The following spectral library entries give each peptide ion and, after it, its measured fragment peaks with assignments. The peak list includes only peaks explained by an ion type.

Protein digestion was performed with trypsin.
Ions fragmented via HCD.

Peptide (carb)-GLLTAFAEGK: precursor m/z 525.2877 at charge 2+
BEGIN PEAKS
101.035 / 41 <b1>;
102.055 / 51 <E immonium>;
120.081 / 314 <F immonium>;
129.102 / 173 <y1-H2O>;
130.086 / 67 <y1-NH3>;
145.097 / 46 <int(TA-CO)>;
147.113 / 117 <y1>;
155.082 / 34 <int(TA-H2O)>;
173.092 / 77 <int(TA)>;
186.124 / 292 <a2>;
187.071 / 18 <int(EG)>;
187.108 / 16 <y2-NH3>;
187.144 / 75 <int(LT-CO)>;
191.118 / 82 <int(AF-CO)>;
197.129 / 70 <int(LT-H2O)>;
199.181 / 71 <int(LL-CO)>;
201.087 / 62 <int(AE)>;
204.134 / 415 <y2>;
214.119 / 999 <b2>;
215.139 / 117 <int(LT)>;
219.113 / 143 <int(AF)>;
227.176 / 22 <int(LL)>;
258.108 / 29 <int(AEG)>;
290.150 / 57 <int(AFA)>;
299.208 / 58 <a3>;
302.151 / 36 <int(TAF-H2O)>;
315.167 / 255 <y3-H2O>;
320.161 / 176 <int(TAF)>;
327.203 / 170 <b3>;
328.223 / 22 <int(LLT)>;
330.146 / 22 <int(FAE-H2O)>;
333.177 / 250 <y3>;
348.155 / 65 <int(FAE)>;
386.203 / 28 <y4-H2O>;
391.197 / 103 <int(TAFA)>;
404.214 / 383 <y4>;
405.176 / 41 <int(FAEG)>;
409.725 / 85 <y8-H2O²⁺>;
410.240 / 154 <b4-H2O>;
419.191 / 22 <int(AFAE)>;
428.252 / 54 <b4>;
466.266 / 24 <y9-H2O²⁺>;
481.278 / 50 <b5-H2O>;
533.271 / 28 <y5-H2O>;
551.283 / 398 <y5>;
622.320 / 493 <y6>;
705.357 / 58 <y7-H2O>;
723.367 / 903 <y7>;
818.442 / 124 <y8-H2O>;
836.453 / 254 <y8>
END PEAKS
Match probability: 90%

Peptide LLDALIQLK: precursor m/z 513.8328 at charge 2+
BEGIN PEAKS
101.071 / 60 <Q immonium>;
129.102 / 143 <y1-H2O>;
130.086 / 80 <y1-NH3>;
147.113 / 128 <y1>;
157.134 / 35 <int(AL-CO)>;
159.077 / 30 <int(DA-CO)>;
185.128 / 40 <int(AL)>;
187.072 / 66 <int(DA)>;
199.180 / 999 <a2>;
201.123 / 40 <int(LD-CO)>;
214.155 / 26 <int(IQ-CO)>;
227.176 / 213 <b2>;
229.118 / 53 <int(LD)>;
242.150 / 156 <int(IQ)>;
242.187 / 20 <y2-H2O>;
260.197 / 121 <y2>;
298.213 / 37 <int(ALI)>;
300.155 / 424 <int(LDA)>;
342.203 / 106 <b3>;
355.234 / 87 <int(LIQ)>;
370.245 / 123 <y3-H2O>;
371.229 / 159 <y3-NH3>;
385.244 / 51 <a4>;
388.256 / 199 <y3>;
395.229 / 21 <b4-H2O>;
413.239 / 267 <b4>;
426.271 / 26 <int(ALIQ)>;
498.328 / 18 <a5>;
501.340 / 204 <y4>;
526.323 / 34 <b5>;
614.424 / 118 <y5>;
685.461 / 193 <y6>;
782.483 / 15 <y7-H2O>;
783.462 / 27 <y7-NH3>;
800.488 / 691 <y7>;
895.557 / 14 <y8-H2O>;
913.571 / 149 <y8>
END PEAKS
Match probability: 99%

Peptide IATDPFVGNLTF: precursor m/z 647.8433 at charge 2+
BEGIN PEAKS
120.081 / 901 <F immonium>;
157.134 / 466 <a2>;
166.087 / 999 <y1>;
172.072 / 281 <int(GN)>;
173.092 / 31 <int(AT)>;
185.129 / 576 <b2>;
187.144 / 72 <int(LT-CO)>;
200.140 / 45 <int(NL-CO)>;
215.139 / 171 <int(LT)>;
217.082 / 49 <int(TD)>;
217.134 / 212 <int(PF-CO)>;
228.134 / 64 <int(NL)>;
245.129 / 538 <int(PF)>;
247.145 / 29 <int(FV)>;
249.123 / 113 <y2-H2O>;
267.134 / 804 <y2>;
270.108 / 58 <int(ATD-H2O)>;
271.141 / 166 <int(VGN)>;
285.156 / 216 <int(GNL)>;
286.177 / 66 <b3>;
288.119 / 57 <int(ATD)>;
311.170 / 34 <int(NLT-H2O)>;
314.135 / 44 <int(TDP)>;
329.182 / 38 <int(NLT)>;
344.197 / 442 <int(PFV)>;
360.156 / 145 <int(DPF)>;
362.207 / 62 <y3-H2O>;
383.192 / 87 <b4-H2O>;
384.225 / 63 <int(VGNL)>;
386.204 / 207 <int(GNLT)>;
401.201 / 136 <b4>;
459.224 / 113 <int(DPFV)>;
461.204 / 55 <int(TDPF)>;
515.261 / 203 <int(PFVGN)>;
533.272 / 114 <y5-H2O>;
627.313 / 69 <b6-H2O>;
628.346 / 313 <int(PFVGNL)>;
632.338 / 62 <y6-H2O>;
645.324 / 265 <b6>;
726.380 / 86 <b7-H2O>;
744.393 / 184 <b7>;
783.405 / 33 <b8-H2O>;
801.415 / 167 <b8>;
876.462 / 82 <y8-H2O>;
897.441 / 114 <b9-H2O>;
898.433 / 120 <b9-NH3>;
915.456 / 350 <b9>;
1011.513 / 41 <b10-NH3>;
1028.543 / 83 <b10>
END PEAKS
Match probability: 90%

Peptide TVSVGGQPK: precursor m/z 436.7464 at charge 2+
BEGIN PEAKS
101.071 / 114 <Q immonium>;
129.102 / 216 <y1-H2O>;
130.086 / 67 <y1-NH3>;
147.113 / 136 <y1>;
173.129 / 999 <a2>;
201.124 / 260 <b2>;
226.155 / 57 <y2-H2O>;
244.166 / 315 <y2>;
270.144 / 74 <b3-H2O>;
372.224 / 640 <y3>;
486.267 / 181 <y5>;
672.369 / 541 <y7>
END PEAKS
Match probability: 98%

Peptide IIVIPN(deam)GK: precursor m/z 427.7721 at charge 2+
BEGIN PEAKS
129.102 / 48 <y1-H2O>;
130.087 / 14 <y1-NH3>;
147.113 / 27 <y1>;
185.165 / 85 <int(IV-CO)>;
186.124 / 18 <y2-H2O>;
199.181 / 550 <a2>;
204.134 / 176 <y2>;
213.087 / 29 <int(PN(deam))>;
213.160 / 65 <int(IV)>;
227.176 / 194 <b2>;
270.109 / 31 <int(PN(deam)G)>;
301.151 / 30 <y3-H2O>;
319.162 / 152 <y3>;
326.244 / 36 <b3>;
398.204 / 225 <y4-H2O>;
416.214 / 999 <y4>;
529.299 / 85 <y5>;
628.367 / 102 <y6>;
741.453 / 33 <y7>
END PEAKS
Match probability: 99%

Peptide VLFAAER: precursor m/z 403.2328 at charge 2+
BEGIN PEAKS
102.055 / 11 <E immonium>;
115.087 / 23 <int(AA-CO)>;
120.081 / 362 <F immonium>;
143.081 / 26 <int(AA)>;
158.093 / 52 <y1-NH3>;
173.092 / 10 <int(AE-CO)>;
175.119 / 250 <y1>;
185.165 / 592 <a2>;
191.118 / 38 <int(FA-CO)>;
201.087 / 37 <int(AE)>;
213.160 / 157 <b2>;
219.114 / 52 <int(FA)>;
272.124 / 10 <int(AAE)>;
287.134 / 44 <y2-NH3>;
290.150 / 35 <int(FAA)>;
304.163 / 15 <y2>;
358.172 / 68 <y3-NH3>;
375.199 / 102 <y3>;
419.194 / 18 <int(FAAE)>;
429.210 / 28 <y4-NH3>;
446.236 / 317 <y4>;
576.277 / 46 <y5-NH3>;
593.305 / 999 <y5>;
706.389 / 186 <y6>
END PEAKS
Match probability: 99%